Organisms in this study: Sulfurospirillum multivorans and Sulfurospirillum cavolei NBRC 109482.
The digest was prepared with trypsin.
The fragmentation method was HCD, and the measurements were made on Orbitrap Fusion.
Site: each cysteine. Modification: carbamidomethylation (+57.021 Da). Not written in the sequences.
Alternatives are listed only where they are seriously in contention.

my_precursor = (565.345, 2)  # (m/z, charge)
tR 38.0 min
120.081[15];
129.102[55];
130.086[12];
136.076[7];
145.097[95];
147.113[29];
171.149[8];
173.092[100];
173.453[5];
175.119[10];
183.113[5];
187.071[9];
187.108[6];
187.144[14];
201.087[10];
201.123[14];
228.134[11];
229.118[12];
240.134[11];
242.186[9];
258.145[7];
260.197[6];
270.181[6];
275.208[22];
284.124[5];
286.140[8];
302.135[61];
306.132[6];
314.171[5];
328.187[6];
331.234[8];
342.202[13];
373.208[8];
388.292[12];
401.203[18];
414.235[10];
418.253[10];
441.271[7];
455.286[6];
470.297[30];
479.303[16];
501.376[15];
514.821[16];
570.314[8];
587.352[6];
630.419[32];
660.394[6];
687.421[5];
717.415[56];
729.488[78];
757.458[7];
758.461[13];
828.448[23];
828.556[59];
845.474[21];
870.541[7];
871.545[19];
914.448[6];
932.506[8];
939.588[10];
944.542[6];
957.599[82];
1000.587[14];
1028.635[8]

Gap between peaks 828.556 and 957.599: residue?
Spacing 129.043 -> glutamate (E), residue mass 129.043.

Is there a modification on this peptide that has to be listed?
Nope.

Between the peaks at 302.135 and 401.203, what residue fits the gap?
Observed difference: 99.068. Matching residue: valine (V). Residue mass: 99.068.

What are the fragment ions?
* 147.113 = y1 +K
* 275.208 = y2 +K
* 388.292 = y3 +L
* 501.376 = y4 +L
* 630.419 = y5 +E
* 729.488 = y6 +V
* 828.556 = y7 +V
* 957.599 = y8 +E
* 479.303 = y8^2
* 1028.635 = y9 +A
* 514.821 = y9^2
* 173.092 = b2 +TA
* 302.135 = b3 +E
* 401.203 = b4 +V
* 129.102 = y1-H2O
* 130.086 = y1-NH3
* 939.588 = y8-H2O
* 470.297 = y8-H2O^2
* 284.124 = b3-H2O
* 145.097 = a2
* 373.208 = a4
* 201.087 = internal AE
* 201.123 = internal EV-CO
* 229.118 = internal EV
* 242.186 = internal LK
* 328.187 = internal EVV
* 342.202 = internal VEL
* 441.271 = internal VVEL
* 455.286 = internal VELL

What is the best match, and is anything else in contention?
* TAEVVELLKK: confident, 99%
Probable second peptide in the scan: ADVQGSLEAIK [z=2] - b2 187.071, y2 260.197, b3 286.140, y3 331.234, y6 660.394, y7 717.415, y8 845.474, y9 944.542